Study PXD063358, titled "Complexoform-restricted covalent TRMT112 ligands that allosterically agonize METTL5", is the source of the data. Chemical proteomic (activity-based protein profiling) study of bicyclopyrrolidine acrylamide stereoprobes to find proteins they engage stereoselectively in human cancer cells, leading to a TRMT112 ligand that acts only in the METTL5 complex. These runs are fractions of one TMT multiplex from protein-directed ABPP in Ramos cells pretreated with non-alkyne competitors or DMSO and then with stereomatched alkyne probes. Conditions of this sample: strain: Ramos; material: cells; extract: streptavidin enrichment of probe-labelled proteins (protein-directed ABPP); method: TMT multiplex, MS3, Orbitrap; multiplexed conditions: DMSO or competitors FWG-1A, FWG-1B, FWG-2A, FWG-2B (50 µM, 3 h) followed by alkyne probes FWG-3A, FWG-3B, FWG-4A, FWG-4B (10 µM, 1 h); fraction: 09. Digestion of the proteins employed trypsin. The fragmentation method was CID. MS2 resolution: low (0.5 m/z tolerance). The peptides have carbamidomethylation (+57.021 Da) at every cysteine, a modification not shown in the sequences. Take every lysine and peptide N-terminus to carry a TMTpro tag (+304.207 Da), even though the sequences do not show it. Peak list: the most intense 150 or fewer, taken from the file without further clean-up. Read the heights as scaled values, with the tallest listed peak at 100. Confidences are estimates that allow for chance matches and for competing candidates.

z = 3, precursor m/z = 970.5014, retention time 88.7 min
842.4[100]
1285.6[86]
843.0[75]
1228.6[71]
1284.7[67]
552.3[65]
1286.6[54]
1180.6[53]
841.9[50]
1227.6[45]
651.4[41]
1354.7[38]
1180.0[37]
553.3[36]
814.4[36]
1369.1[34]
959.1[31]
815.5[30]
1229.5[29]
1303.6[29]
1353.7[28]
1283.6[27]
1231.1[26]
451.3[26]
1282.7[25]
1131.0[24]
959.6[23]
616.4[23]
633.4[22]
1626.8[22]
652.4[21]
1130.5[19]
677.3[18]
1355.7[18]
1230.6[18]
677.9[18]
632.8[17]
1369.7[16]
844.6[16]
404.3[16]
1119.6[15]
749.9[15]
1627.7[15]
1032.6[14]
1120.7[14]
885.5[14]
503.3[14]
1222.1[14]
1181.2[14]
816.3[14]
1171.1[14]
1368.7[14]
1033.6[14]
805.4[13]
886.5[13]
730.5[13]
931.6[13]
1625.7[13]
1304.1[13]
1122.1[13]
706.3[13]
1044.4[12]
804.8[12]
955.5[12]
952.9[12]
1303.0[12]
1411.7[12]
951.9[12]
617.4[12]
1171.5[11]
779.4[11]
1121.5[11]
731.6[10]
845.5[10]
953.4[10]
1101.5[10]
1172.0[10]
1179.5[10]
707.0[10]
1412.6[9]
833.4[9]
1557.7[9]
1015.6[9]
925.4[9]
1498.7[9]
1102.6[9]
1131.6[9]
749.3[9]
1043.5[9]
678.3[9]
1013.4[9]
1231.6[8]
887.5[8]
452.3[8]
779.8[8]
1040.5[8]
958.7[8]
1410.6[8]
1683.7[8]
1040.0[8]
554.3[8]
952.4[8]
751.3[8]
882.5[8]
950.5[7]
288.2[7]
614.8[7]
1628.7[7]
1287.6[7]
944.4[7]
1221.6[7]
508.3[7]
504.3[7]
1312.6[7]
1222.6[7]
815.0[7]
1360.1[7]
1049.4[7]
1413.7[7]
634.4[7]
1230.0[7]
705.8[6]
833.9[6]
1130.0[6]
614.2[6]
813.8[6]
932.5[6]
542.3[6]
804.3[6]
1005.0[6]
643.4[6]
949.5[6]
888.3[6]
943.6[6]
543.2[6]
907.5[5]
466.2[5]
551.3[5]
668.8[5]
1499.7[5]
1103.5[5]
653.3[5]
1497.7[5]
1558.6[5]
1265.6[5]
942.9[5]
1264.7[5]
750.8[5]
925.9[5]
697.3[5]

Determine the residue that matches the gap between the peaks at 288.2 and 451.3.
The spacing of 163.1 matches tyrosine (Y), whose residue mass is 163.1.

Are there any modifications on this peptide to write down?
No, none to report.

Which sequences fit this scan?
VVINNSTSYAGSQGPSASAYVTYIR - confident, 99%

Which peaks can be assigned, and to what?
288.2: y2
451.3: y3
552.3: y4
651.4: y5
814.4: y6
885.5: y7
1043.5: y9
1227.6: y11
1284.7: y12
707.0: y13^2+
779.4: y15^2+
404.3: b1
503.3: b2
616.4: b3
730.5: b4
844.6: b5
931.6: b6
1032.6: b7
1119.6: b8
1282.7: b9
1353.7: b10
1410.6: b11
1497.7: b12
749.3: b12^2+
842.4: b14^2+
1180.0: b21^2+
1368.7: b24^2+
633.4: y5-H2O
955.5: y8-NH3
1015.6: b7-NH3
1264.7: b9-H2O
1130.5: y10 or b20^2+
452.3: y3 M+1
617.4: b3 M+1
652.4: y5 M+1
845.5: b5 M+1
932.5: b6 M+1